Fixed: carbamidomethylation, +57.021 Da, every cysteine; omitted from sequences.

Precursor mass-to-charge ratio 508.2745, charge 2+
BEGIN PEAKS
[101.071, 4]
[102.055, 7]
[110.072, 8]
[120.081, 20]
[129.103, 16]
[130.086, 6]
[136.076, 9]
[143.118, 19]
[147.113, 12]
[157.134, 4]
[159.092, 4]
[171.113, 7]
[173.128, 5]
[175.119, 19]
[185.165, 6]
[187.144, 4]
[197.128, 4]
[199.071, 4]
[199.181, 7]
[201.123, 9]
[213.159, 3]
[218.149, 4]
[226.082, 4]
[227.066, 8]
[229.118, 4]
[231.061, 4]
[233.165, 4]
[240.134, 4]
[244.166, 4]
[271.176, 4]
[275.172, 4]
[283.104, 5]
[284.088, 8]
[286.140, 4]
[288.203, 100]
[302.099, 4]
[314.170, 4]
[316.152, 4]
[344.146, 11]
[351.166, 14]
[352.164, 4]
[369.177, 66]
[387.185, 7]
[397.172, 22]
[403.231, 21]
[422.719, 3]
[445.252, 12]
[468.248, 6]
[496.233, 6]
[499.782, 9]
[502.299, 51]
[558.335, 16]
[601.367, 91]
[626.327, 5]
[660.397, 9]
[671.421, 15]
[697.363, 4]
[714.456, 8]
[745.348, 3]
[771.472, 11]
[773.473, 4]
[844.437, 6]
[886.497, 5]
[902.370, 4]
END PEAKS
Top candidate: EN(+0.98)GIVVDIR
Confidence: secure
Competing matches: none in contention
PTMs: deamidation on N2
Calculated mass: 1014.5346 Da
Explained intensity: 54%
Cleavages seen: 8 of 8
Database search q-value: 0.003
Organism: Vibrio cholerae
Neutral mass: 1014.534 Da
Order not shown by the fragments: none
Assignments:
175.119: y1
288.203: y2
403.231: y3
502.299: y4
601.367: y5
714.456: y6
771.472: y7
886.497: y8
302.099: b3
271.176: y2-NH3
227.066: b2-H2O
284.088: b3-H2O
397.172: b4-H2O
102.055: a1
143.118: int(GI-CO)
171.113: int(GI)
185.165: int(IV-CO)
201.123: int(DI-CO)
213.159: int(IV)
229.118: int(DI)
286.140: int(N(+0.98)GI)
314.170: int(VVD)

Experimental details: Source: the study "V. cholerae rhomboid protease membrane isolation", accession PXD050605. The sample originates from Vibrio cholerae O1 biovar El Tor str. N16961. Experimental condition: strain: N16961; material: membrane fraction; fraction: gel band 10. The digestion used trypsin. Instrument for these spectra: Orbitrap Fusion Lumos.